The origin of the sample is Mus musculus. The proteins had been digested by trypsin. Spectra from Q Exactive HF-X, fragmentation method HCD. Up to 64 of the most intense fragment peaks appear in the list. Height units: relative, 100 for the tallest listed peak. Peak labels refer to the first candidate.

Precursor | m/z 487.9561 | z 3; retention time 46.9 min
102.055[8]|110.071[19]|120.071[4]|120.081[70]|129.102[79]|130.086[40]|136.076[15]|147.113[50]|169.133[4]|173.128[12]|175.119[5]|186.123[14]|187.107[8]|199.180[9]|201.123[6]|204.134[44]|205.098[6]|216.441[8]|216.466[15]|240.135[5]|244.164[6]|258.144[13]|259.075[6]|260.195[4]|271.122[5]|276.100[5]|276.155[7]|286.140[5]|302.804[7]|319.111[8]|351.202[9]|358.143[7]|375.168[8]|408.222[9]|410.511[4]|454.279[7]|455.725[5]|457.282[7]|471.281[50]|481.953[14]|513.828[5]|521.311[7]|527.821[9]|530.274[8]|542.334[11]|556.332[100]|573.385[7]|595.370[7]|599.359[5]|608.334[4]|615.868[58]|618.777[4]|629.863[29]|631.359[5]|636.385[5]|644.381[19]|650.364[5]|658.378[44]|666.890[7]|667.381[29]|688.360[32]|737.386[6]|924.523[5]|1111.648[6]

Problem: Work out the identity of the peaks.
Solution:
- y1 +K, 147.113
- y2 +G, 204.134
- y3 +F, 351.202
- y4 +G, 408.222
- y5 +I, 521.311
- y7 +SE, 737.386
- b8^2, 471.281
- b9^2 +I, 527.821
- b10 +G, 1111.648
- b10^2, 556.332
- b11^2 +F, 629.863
- b12^2 +G, 658.378
- y1-18, 129.102
- y1-17, 130.086
- y2-18, 186.123
- y2-17, 187.107
- b5-17, 595.370
- b8-17, 924.523
- parent-18^3, 481.953
- internal SL-28, 173.128
- internal SL, 201.123
- internal GF, 205.098
- imm. E, 102.055
- imm. F, 120.081

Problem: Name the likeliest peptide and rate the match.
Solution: {"LRRVSLSEIGFGK": "very strong"}

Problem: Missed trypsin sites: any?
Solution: Count: 2. Location: after R2 and R3.

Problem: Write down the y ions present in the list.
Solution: y1, y2, y3, y4, y5 and y7.

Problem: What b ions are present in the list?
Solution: b8, b9, b10, b11 and b12.